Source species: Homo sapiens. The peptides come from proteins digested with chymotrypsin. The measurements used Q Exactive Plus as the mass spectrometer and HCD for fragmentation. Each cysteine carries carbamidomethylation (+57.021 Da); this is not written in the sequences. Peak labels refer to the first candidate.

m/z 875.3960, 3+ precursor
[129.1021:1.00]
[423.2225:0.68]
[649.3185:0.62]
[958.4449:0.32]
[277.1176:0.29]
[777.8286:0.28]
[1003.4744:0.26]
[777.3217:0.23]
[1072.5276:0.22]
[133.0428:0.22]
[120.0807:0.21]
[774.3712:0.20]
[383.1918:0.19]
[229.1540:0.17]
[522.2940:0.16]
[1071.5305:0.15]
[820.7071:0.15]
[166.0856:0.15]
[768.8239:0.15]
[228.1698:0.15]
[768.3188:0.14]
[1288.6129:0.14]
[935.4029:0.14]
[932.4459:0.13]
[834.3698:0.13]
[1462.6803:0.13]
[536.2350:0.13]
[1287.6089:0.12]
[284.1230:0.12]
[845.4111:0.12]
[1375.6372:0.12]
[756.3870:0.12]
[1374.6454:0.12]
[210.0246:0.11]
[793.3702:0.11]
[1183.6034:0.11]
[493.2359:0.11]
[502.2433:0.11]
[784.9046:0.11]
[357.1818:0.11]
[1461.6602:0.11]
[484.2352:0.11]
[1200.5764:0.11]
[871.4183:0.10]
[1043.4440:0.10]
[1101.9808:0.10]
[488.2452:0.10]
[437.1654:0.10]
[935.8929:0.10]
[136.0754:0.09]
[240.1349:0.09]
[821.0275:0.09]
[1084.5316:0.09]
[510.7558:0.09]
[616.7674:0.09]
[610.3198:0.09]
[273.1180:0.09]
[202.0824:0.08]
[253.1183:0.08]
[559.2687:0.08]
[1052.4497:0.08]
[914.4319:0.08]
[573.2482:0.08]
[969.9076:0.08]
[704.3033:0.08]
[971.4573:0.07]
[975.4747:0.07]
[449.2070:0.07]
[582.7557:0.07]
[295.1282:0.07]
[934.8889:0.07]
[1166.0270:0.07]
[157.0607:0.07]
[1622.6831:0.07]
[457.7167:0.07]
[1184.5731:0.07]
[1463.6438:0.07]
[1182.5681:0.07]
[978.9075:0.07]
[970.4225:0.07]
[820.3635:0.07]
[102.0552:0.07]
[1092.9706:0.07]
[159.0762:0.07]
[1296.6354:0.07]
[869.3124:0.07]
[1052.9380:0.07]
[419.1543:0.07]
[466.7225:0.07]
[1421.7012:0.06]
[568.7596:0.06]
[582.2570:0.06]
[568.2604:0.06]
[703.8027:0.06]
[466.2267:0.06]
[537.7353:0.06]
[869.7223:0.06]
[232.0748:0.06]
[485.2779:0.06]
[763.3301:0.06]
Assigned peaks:
166.0856: y1 +F
295.1282: y2 +E
423.2225: y3 +K
522.2940: y4 +V
756.3870: y6 +SF
871.4183: y7 +D
958.4449: y8 +S
1071.5305: y9 +I
1200.5764: y10 +E
1287.6089: y11 +S
1374.6454: y12 +S
1461.6602: y13 +S
357.1818: b3 +[+42.0106]-SAR
485.2779: b4 +K
774.3712: b7 +SSD
845.4111: b8 +A
932.4459: b9 +S
466.7225: b9(2+)
1003.4744: b10 +A
502.2433: b10(2+)
582.2570: b11(2+) +C
777.3217: b15(2+)
934.8889: b18(2+) +ISD
277.1176: y2-18
1182.5681: y10-18
914.4319: b9-18
457.7167: b9-18(2+)
493.2359: b10-18(2+)
573.2482: b11-18(2+)
616.7674: b12-18(2+)
703.8027: b14-18(2+)
704.3033: b14-17(2+)
768.3188: b15-18(2+)
768.8239: b15-17(2+)
969.9076: b19-17(2+)
1043.4440: b20-17(2+)
1092.9706: b21-17(2+)
102.0552: a1
869.7223: prec-17(3+)
159.0762: internal AS
228.1698: internal VK
232.0748: internal AC
437.1654: internal SDSF
120.0807: F immonium
133.0428: C(cam) immonium
582.7557: b11(2+) iso1
777.8286: b15(2+) iso1
1288.6129: y11 iso1
1375.6372: y12 iso1
Putative IDs:
- [+42.0106]-SARKSSDASACSSSEISDSFVKEF | firm, 99%
Mods: acetylation on the N-terminus | Theoretical neutral mass: 2623.1708 Da | Intensity explained: 52% | Bond coverage: 18 of 23 | Source protein: Isoform 6 of cAMP-dependent protein kinase catalytic subunit beta (PRKACB, P22694-6) | Position in protein: 2-25